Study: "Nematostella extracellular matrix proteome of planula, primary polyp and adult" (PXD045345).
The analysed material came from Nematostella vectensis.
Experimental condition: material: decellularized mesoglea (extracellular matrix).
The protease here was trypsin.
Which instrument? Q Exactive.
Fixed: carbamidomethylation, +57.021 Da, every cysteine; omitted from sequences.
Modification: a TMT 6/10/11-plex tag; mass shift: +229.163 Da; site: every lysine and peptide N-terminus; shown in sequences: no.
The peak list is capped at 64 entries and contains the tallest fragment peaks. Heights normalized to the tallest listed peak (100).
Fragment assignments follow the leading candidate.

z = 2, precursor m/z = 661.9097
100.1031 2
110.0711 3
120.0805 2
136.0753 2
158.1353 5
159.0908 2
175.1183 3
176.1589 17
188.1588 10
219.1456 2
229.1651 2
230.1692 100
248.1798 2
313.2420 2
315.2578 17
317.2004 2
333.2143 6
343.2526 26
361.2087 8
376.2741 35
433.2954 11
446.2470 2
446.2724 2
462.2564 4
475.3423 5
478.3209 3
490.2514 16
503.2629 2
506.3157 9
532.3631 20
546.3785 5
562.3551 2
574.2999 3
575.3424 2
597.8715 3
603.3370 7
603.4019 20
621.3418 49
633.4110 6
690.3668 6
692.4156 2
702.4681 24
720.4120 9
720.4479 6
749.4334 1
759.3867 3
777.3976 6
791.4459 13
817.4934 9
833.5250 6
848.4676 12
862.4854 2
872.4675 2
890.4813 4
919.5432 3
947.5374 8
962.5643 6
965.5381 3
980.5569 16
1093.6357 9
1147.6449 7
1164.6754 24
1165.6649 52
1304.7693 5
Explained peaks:
- 230.1692: cleaved tag
- 621.3418: b3
- 376.2741: y1
- 343.2526: b1
- 702.4681: y5
- 532.3631: y3
- 603.4019: y4
- 315.2578: a1
- 980.5569: y7
- 791.4459: b5
- 848.4676: b6
- 817.4934: y6
- 506.3157: b2
- 720.4120: b4
- 947.5374: b7
- 603.3370: b3-H2O
- 475.3423: y2
- 919.5432: a7
- 478.3209: a2
- 136.0753: Imm-Y
- 692.4156: a4
Candidate peptides: {"LYDVAGVK": "99%"}
Mods: only the fixed ones
Elemental formula: C56[13C]8H105N11[15N]2O16
Precursor error: +2.8 ppm
Matched intensity: 59%
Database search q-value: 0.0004
Neutral mass: 1321.805 Da